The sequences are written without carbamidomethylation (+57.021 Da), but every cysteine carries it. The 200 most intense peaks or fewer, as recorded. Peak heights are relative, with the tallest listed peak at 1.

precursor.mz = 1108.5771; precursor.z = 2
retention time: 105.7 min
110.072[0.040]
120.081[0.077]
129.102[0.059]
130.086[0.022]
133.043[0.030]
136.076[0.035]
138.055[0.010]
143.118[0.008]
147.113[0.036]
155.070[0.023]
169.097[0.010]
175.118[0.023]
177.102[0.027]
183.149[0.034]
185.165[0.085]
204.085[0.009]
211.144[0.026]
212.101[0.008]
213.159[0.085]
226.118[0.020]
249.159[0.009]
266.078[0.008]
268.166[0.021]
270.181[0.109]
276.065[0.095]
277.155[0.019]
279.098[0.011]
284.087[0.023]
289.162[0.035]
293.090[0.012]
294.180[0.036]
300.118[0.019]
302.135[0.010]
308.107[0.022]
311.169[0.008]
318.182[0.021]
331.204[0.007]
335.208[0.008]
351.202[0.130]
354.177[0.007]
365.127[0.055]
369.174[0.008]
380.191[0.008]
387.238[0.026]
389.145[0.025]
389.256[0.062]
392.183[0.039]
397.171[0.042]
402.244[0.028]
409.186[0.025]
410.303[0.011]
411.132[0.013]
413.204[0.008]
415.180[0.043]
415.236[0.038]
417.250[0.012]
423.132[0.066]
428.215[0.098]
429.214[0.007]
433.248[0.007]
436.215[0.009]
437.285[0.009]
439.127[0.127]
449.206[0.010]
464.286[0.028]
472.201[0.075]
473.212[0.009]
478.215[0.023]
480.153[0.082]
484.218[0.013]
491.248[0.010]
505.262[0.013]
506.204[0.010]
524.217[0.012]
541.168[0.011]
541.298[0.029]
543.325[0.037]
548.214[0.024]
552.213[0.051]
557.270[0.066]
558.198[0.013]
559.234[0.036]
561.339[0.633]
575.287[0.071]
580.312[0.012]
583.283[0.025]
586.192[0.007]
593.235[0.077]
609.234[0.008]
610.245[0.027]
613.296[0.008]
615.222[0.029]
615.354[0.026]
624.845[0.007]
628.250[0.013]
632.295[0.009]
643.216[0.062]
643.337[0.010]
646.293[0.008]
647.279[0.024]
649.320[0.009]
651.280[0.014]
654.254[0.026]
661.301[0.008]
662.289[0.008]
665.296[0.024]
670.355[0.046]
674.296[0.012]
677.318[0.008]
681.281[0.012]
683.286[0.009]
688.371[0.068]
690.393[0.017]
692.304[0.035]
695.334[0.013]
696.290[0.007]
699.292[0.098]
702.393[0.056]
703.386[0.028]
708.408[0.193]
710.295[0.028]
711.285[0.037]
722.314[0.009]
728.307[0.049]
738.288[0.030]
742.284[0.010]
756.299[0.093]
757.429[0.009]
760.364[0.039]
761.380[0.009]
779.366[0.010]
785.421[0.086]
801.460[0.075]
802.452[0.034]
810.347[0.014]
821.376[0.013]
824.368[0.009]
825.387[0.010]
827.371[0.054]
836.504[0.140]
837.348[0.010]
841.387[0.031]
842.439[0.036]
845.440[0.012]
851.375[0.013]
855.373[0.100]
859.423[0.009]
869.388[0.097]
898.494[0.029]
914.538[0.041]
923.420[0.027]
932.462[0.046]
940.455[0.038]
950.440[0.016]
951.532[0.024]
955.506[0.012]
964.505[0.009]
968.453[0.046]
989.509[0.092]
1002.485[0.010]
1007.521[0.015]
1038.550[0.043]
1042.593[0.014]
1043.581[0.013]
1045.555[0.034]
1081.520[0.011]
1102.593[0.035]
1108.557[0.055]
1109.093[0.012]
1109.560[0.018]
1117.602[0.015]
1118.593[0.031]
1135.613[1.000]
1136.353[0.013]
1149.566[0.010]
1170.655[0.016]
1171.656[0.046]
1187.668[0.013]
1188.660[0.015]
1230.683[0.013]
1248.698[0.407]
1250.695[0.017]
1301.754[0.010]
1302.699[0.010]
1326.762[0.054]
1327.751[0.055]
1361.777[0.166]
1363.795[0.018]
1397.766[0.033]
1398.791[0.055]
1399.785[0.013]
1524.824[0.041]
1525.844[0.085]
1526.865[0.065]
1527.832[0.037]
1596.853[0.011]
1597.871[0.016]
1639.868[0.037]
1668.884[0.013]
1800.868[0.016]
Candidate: VLGFCDYILPSDKFPIGFK [99%]
Precursor error: +0.4 ppm
Intensity explained: 56%
Backbone bonds with an ion: 16 of 18
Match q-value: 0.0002
Observed mass: 2215.140 Da
Stretches of unproven order: V1-L2, P10-S11
Explained peaks:
m/z 147.113: y1
m/z 294.180: y2
m/z 351.202: y3
m/z 464.286: y4
m/z 561.339: y5
m/z 708.408: y6
m/z 836.504: y7
m/z 951.532: y8
m/z 1135.613: y10
m/z 1248.698: y11
m/z 1361.777: y12
m/z 1639.868: y14
m/z 213.159: b2
m/z 270.181: b3
m/z 417.250: b4
m/z 692.304: b6
m/z 855.373: b7
m/z 968.453: b8
m/z 129.102: y1-H2O
m/z 130.086: y1-NH3
m/z 277.155: y2-NH3
m/z 1117.602: y10-H2O
m/z 1118.593: y10-NH3
m/z 1230.683: y11-H2O
m/z 674.296: b6-H2O
m/z 950.440: b8-H2O
m/z 185.165: a2
m/z 389.256: a4
m/z 827.371: a7
m/z 940.455: a8
m/z 183.149: int LP-CO
m/z 211.144: int LP
m/z 268.166: int PIG
m/z 276.065: int CD
m/z 279.098: int DY
m/z 300.118: int PSD
m/z 308.107: int FC
m/z 318.182: int LGF
m/z 365.127: int GFC
m/z 392.183: int DYI
m/z 413.204: int LPSD
m/z 415.236: int FPIG
m/z 423.132: int FCD
m/z 428.215: int PSDK
m/z 439.127: int CDY
m/z 478.215: int LGFC
m/z 480.153: int GFCD
m/z 505.262: int DYIL
m/z 552.213: int CDYI
m/z 586.192: int FCDY
m/z 120.081: immonium F
m/z 133.043: immonium C(cam)
m/z 136.076: immonium Y
m/z 429.214: int PSDK iso1

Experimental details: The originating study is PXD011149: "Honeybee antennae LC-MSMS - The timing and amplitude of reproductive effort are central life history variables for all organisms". The biological source of the sample is Apis mellifera. The digesting enzyme was trypsin. Spectra from Q Exactive.